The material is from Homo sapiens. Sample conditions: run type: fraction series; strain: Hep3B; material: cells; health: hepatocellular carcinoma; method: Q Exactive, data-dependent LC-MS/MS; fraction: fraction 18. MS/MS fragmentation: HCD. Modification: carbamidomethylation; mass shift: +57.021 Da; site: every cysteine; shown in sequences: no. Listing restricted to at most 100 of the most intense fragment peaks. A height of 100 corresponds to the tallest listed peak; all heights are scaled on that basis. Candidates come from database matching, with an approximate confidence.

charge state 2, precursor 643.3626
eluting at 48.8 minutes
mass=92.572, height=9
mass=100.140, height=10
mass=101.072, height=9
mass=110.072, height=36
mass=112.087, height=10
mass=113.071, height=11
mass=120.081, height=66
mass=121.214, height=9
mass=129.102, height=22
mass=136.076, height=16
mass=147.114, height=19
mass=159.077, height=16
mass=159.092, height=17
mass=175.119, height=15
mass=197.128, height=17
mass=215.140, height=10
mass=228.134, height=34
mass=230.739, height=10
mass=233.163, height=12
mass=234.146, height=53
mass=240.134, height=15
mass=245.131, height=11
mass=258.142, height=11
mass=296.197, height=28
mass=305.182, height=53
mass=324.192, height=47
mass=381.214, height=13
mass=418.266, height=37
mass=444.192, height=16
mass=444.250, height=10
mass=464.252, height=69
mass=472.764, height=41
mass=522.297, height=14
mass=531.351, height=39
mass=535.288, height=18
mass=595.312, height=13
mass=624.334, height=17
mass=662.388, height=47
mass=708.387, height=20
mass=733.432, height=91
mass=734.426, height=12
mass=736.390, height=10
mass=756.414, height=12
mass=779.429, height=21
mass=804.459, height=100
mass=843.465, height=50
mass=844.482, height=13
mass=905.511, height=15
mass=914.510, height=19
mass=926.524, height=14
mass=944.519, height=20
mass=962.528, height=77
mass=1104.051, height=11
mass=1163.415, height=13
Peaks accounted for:
804.459	y8
733.432	y7
962.528	y10
464.252	b5-H2O
305.182	y3
234.146	y2
324.192	b3
662.388	y6
472.764	y10-H2O^2+
531.351	y5
418.266	y4
296.197	a3
129.102	y1-H2O
944.519	y10-H2O
147.114	y1
535.288	b6-H2O
197.128	a2
624.334	b7
159.077	GT internal
905.511	y9
522.297	y11-H2O^2+
381.214	b4
245.131	ML internal
444.250	y9-H2O^2+
101.072	Imm-Q
Ranked matches:
#1 [Gln->pyro-Glu]-QLVGTAAMLLASK, probability 99%
Chemical formula: C57H100N14O17S
Calculated mass: 1284.7112 Da
Precursor error: -0.4 ppm
Intensity explained: 63%
Bonds covered: 10 of 12
Neutral mass: 1284.711 Da